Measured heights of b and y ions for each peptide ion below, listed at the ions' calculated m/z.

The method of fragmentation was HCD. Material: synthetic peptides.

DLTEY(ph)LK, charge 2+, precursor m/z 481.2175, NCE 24
147.113 = 200 [y1] | 229.118 = 2400 [b2] | 260.197 = 200 [y2] | 330.166 = 400 [b3] | 367.162 = 1300 [y5^2] | 423.704 = 200 [y6^2] | 503.227 = 1000 [y3] | 632.269 = 2000 [y4] | 733.317 = 10000 [y5]

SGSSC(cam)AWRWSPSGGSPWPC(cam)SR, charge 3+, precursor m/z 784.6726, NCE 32
145.061 = 1400 [b2] | 175.119 = 2500 [y1] | 232.093 = 900 [b3] | 260.121 = 600 [y4^2] | 262.151 = 300 [y2] | 401.687 = 1801 [y6^2] | 422.182 = 500 [y3] | 519.234 = 8999 [y4] | 583.246 = 400 [b10^2] | 594.267 = 1100 [y11^2] |
637.783 = 300 [y12^2] | 705.314 = 1300 [y5] | 802.366 = 10000 [y6] | 808.873 = 1500 [y14^2] | 889.398 = 1000 [y7] | 892.373 = 1801 [b8] | 901.913 = 2500 [y15^2] | 937.431 = 3000 [y16^2] | 946.420 = 1600 [y8] | 1003.441 = 3101 [y9] |
1017.447 = 2500 [y17^2] | 1060.963 = 2600 [y18^2] | 1090.474 = 3000 [y10] | 1104.479 = 800 [y19^2] | 1132.989 = 300 [y20^2] | 1165.484 = 2700 [b10] | 1187.526 = 4299 [y11] | 1274.558 = 700 [y12] | 1460.638 = 300 [y13] | 1550.644 = 700 [b15]

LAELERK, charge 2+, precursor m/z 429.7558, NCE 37
147.113 = 1500 [y1] | 185.128 = 4600 [b2] | 273.174 = 300 [y4^2] | 303.214 = 2900 [y2] | 314.171 = 1000 [b3] | 373.214 = 1000 [y6^2] | 432.257 = 2300 [y3] | 545.341 = 6299 [y4] | 674.383 = 8999 [y5] | 745.420 = 10000 [y6]

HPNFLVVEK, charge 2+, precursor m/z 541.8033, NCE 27
147.113 = 3000 [y1] | 235.119 = 4800 [b2] | 276.155 = 2400 [y2] | 305.161 = 200 [b5^2] | 349.162 = 100 [b3] | 354.695 = 400 [b6^2] | 375.224 = 1600 [y3] | 404.229 = 300 [b7^2] | 473.274 = 10000 [y8^2] | 474.292 = 900 [y4] |
496.230 = 200 [b4] | 587.376 = 400 [y5] | 609.314 = 700 [b5] | 708.383 = 2200 [b6] | 734.445 = 1200 [y6] | 807.451 = 1801 [b7] | 848.488 = 2700 [y7] | 936.494 = 1500 [b8] | 945.540 = 6602 [y8]

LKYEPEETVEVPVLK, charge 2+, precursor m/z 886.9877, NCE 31
147.113 = 1200 [y1] | 242.186 = 4099 [b2] | 260.197 = 2700 [y2] | 359.265 = 300 [y3] | 405.250 = 2700 [b3] | 456.318 = 10000 [y4] | 534.292 = 2300 [b4] | 555.386 = 1899 [y5] | 609.798 = 200 [b10^2] | 620.345 = 1801 [y11^2] |
659.332 = 200 [b11^2] | 684.429 = 1400 [y6] | 707.859 = 200 [b12^2] | 760.388 = 200 [b6] | 783.497 = 700 [y7] | 830.446 = 900 [y14^2] | 884.545 = 900 [y8] | 990.478 = 300 [b8] | 1013.588 = 700 [y9] | 1089.546 = 500 [b9] |
1142.630 = 500 [y10] | 1218.589 = 900 [b10] | 1239.683 = 7598 [y11] | 1317.657 = 1700 [b11] | 1368.726 = 1300 [y12] | 1513.778 = 300 [b13] | 1531.789 = 2000 [y13]

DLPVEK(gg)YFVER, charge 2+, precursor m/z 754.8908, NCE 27
175.119 = 200 [y1] | 229.118 = 300 [b2] | 304.162 = 300 [y2] | 326.171 = 500 [b3] | 403.230 = 200 [y3] | 425.239 = 100 [b4] | 542.775 = 100 [y7^2] | 550.298 = 400 [y4] | 640.835 = 10000 [y9^2] | 697.377 = 400 [y10^2] |
713.362 = 600 [y5] | 955.500 = 600 [y6] | 1084.542 = 1100 [y7] | 1106.552 = 100 [b8] | 1183.611 = 400 [y8] | 1280.663 = 900 [y9]

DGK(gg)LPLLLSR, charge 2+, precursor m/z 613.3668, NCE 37
175.119 = 400 [y1] | 262.151 = 400 [y2] | 349.732 = 100 [y6^2] | 375.235 = 500 [y3] | 415.194 = 700 [b3] | 488.319 = 400 [y4] | 528.278 = 500 [b4] | 601.403 = 400 [y5] | 698.456 = 10000 [y6] | 811.540 = 2900 [y7] |
1110.699 = 100 [y9]

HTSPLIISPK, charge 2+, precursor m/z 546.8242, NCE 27
147.113 = 1300 [y1] | 239.114 = 8701 [b2] | 244.166 = 7202 [y2] | 325.187 = 100 [b6^2] | 326.146 = 1000 [b3] | 331.198 = 3999 [y3] | 381.729 = 200 [b7^2] | 384.255 = 300 [y7^2] | 425.245 = 200 [b8^2] | 444.282 = 1200 [y4] |
536.283 = 600 [b5] | 557.366 = 500 [y5] | 649.367 = 1600 [b6] | 762.451 = 1300 [b7] | 767.503 = 3301 [y7] | 849.483 = 2200 [b8] | 854.535 = 10000 [y8] | 955.582 = 7202 [y9]